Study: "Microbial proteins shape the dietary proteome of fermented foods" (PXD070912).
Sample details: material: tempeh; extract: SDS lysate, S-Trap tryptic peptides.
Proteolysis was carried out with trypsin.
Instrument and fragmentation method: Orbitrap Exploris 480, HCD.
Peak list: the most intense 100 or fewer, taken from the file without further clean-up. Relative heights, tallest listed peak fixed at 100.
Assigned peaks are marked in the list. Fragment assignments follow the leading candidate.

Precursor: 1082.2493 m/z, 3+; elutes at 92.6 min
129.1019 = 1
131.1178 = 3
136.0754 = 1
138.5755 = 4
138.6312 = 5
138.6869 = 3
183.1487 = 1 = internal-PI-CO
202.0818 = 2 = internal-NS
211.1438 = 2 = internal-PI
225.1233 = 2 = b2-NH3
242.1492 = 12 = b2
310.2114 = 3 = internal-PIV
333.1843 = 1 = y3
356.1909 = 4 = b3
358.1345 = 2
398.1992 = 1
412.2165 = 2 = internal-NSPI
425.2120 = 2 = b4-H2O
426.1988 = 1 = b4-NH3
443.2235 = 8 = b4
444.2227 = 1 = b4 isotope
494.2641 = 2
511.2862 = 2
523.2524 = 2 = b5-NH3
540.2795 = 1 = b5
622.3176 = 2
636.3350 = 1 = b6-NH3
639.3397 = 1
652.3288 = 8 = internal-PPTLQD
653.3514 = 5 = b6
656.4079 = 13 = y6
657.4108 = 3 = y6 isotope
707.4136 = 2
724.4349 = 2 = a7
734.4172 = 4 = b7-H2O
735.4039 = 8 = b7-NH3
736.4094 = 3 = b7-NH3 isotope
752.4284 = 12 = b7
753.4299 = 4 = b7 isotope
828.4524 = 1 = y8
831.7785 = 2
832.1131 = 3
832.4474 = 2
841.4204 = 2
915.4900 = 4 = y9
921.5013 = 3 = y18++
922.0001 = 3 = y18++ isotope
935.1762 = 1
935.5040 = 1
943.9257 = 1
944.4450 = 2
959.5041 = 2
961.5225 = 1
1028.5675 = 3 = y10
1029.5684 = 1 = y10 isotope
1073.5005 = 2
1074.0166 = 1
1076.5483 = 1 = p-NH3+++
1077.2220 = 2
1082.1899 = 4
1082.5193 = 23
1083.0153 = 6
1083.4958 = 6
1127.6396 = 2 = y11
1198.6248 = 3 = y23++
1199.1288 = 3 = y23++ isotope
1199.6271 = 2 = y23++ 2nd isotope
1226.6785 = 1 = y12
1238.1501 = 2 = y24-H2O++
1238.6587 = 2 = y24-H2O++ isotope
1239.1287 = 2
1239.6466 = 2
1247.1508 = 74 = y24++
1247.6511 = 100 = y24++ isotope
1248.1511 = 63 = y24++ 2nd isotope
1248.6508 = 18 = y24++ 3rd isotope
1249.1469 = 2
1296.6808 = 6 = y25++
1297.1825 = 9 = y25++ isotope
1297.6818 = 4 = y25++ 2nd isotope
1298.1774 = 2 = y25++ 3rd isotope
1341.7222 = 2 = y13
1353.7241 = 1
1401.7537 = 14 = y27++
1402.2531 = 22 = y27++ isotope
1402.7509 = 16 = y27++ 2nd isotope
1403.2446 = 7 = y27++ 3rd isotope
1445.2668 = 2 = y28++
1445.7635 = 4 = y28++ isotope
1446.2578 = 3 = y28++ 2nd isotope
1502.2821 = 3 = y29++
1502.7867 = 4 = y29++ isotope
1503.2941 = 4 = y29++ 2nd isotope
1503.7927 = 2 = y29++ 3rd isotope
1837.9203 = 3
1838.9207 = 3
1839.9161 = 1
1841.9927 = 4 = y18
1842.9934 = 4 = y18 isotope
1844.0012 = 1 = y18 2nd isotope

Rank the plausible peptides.
- LQNSPIVPPTLQDPTSSKDVVISGDPLISAR (prob. 99%)

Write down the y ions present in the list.
y3, y6, y8, y9, y10, y11, y12, y13, y18, y23, y24, y25, y27, y28 and y29.